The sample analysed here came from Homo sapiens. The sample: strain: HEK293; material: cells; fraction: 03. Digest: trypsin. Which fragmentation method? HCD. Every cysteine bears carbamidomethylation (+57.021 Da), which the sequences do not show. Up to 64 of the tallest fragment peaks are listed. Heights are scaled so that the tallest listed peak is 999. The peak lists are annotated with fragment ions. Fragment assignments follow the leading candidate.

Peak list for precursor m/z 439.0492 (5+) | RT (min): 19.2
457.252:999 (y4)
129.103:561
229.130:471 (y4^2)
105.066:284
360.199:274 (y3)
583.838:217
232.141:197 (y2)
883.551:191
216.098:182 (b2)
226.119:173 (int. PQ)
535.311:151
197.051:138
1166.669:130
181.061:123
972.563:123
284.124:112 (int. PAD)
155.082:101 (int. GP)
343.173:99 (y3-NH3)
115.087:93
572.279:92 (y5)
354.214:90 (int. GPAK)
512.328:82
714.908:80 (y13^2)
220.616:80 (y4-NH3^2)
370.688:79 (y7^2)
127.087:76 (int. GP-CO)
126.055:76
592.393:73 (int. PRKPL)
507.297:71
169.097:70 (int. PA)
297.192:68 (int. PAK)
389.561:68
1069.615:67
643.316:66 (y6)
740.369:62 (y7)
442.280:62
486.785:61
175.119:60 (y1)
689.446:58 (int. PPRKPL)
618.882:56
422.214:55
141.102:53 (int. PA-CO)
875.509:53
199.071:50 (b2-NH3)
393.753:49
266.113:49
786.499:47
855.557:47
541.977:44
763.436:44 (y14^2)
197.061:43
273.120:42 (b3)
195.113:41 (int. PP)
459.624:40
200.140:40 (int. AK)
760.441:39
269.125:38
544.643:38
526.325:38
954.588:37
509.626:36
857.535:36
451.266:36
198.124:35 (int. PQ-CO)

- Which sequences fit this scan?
  SQGPAKPPPPRKPLPADPQGR, near certain, 99%

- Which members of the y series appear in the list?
  y1, y2, y3, y4, y5, y6, y7, y13 and y14.

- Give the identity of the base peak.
  You are looking at y4 at m/z 457.252, which corresponds to the last 4 residues (PQGR), charge 1+.

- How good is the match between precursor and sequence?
  Error +3.4 ppm vs. calculated m/z 439.0477.

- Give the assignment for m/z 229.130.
  m/z 229.130 is y4^2: the last 4 residues (PQGR), charge 2+.